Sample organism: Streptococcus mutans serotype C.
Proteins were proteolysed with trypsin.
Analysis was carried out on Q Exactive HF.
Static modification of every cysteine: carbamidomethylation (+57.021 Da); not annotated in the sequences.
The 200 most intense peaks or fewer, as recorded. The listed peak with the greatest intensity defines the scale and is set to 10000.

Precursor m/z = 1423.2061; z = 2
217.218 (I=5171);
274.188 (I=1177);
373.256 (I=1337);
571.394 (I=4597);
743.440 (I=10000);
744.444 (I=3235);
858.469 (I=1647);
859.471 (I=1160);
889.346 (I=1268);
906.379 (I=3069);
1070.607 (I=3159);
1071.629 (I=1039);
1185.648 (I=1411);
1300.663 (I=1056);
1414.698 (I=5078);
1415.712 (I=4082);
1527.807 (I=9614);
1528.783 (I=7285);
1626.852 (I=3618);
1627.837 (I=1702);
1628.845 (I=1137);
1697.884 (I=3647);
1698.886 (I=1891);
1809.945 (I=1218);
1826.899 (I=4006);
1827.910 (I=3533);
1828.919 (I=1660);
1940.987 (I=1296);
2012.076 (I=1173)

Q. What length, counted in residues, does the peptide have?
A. 26 residues in total.

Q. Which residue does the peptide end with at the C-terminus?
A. Arginine, written R.

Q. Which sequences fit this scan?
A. VFNSEEEAIEAVLNDDIVDGDVVVVR
ID confidence: secure

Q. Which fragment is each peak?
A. 274.19 = y2+, 373.26 = y3+, 571.39 = y5+, 743.44 = y7+, 858.47 = y8+, 1070.61 = y10+, 1185.65 = y11+, 1300.66 = y12+, 1414.70 = y13+, 1527.81 = y14+, 1626.85 = y15+, 1697.88 = y16+, 906.38 = b8+, 1809.95 = y17-NH3+, 889.35 = b8-NH3+, 744.44 = y7+ 13C, 859.47 = y8+ 13C, 1415.71 = y13+ 13C, 1698.89 = y16+ 13C

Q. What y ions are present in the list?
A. y2, y3, y5, y7, y8, y10, y11, y12, y13, y14, y15 and y16.

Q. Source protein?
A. Dihydroxy-acid dehydratase (ilvD, Q8DRT7), residues 415 to 440.